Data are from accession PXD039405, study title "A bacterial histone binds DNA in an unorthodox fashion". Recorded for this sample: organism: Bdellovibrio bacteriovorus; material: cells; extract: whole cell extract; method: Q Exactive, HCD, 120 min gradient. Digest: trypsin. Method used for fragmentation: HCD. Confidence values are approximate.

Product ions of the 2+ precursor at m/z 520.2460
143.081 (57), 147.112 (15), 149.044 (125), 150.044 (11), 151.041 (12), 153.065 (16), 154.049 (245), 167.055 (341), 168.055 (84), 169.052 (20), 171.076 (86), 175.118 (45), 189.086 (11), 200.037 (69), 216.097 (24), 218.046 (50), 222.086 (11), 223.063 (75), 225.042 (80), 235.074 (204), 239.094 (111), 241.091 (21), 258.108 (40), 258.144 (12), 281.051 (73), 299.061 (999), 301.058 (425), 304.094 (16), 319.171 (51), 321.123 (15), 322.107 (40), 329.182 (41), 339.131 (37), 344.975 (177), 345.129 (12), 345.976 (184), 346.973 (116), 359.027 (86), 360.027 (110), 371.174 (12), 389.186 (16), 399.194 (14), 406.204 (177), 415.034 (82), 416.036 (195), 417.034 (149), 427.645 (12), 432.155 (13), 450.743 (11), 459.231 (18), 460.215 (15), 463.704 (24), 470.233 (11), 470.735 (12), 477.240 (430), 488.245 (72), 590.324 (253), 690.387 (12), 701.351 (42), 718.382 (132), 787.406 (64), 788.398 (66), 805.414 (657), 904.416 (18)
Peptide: SM[Oxidation]SQLASGSR, probability 0.99
Modified residues: oxidation on M2
Chemical formula: C39H70N14O17S
Calculated monoisotopic mass: 1038.4764 Da
Bonds covered: 7 of 9
Precursor neutral mass: 1038.477 Da
Fragment annotation:
143.081 57 n/a
147.112 15 n/a
149.044 125 n/a
150.044 11 n/a
151.041 12 n/a
153.065 16 n/a
154.049 245 n/a
167.055 341 n/a
168.055 84 n/a
169.052 20 n/a
171.076 86 b2-CH4SO
175.118 45 y1
189.086 11 n/a
200.037 69 n/a
216.097 24 int. ASG
218.046 50 n/a
222.086 11 n/a
223.063 75 n/a
225.042 80 n/a
235.074 204 b2
239.094 111 n/a
241.091 21 n/a
258.108 40 b3-CH4SO
258.144 12 n/a
281.051 73 n/a
299.061 999 n/a
301.058 425 n/a
304.094 16 b3-H2O
319.171 51 y3
321.123 15 n/a
322.107 40 b3
329.182 41 int. SQL
339.131 37 n/a
344.975 177 n/a
345.129 12 n/a
345.976 184 n/a
346.973 116 n/a
359.027 86 n/a
360.027 110 n/a
371.174 12 n/a
389.186 16 n/a
399.194 14 n/a
406.204 177 y4
415.034 82 n/a
416.036 195 n/a
417.034 149 n/a
427.645 12 n/a
432.155 13 b4-H2O
450.743 11 n/a
459.231 18 y5-H2O
460.215 15 y5-NH3
463.704 24 n/a
470.233 11 n/a
470.735 12 n/a
477.240 430 y5
488.245 72 parent-CH4SO²⁺
590.324 253 y6
690.387 12 n/a
701.351 42 y7-NH3
718.382 132 y7
787.406 64 y8-H2O
788.398 66 n/a
805.414 657 y8
904.416 18 n/a